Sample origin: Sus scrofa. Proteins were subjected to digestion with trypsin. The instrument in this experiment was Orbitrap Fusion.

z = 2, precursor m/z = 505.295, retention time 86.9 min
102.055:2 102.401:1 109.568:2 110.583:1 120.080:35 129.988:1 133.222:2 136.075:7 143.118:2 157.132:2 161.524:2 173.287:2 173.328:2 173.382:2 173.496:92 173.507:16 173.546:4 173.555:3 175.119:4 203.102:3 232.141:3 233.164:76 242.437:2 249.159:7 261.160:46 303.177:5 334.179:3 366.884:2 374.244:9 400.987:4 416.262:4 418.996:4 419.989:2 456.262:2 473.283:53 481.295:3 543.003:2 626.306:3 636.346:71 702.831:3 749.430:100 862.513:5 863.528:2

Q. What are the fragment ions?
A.
- 120.080: imm. F
- 136.075: imm. Y
- 175.119: y(1)
- 232.141: y(2)
- 233.164: a(2)
- 261.160: b(2)
- 303.177: y(3)
- 334.179: internal LYG
- 374.244: b(3)
- 416.262: y(4)
- 473.283: y(5)
- 636.346: y(6)
- 749.430: y(7)
- 862.513: y(8)

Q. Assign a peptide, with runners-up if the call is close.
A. FLLYGLAGR
Certainty: almost certain

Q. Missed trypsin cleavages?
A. No.

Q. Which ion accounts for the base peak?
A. Ion y(7) is the peak at m/z 749.430: the last 7 residues (LYGLAGR), charge 1+.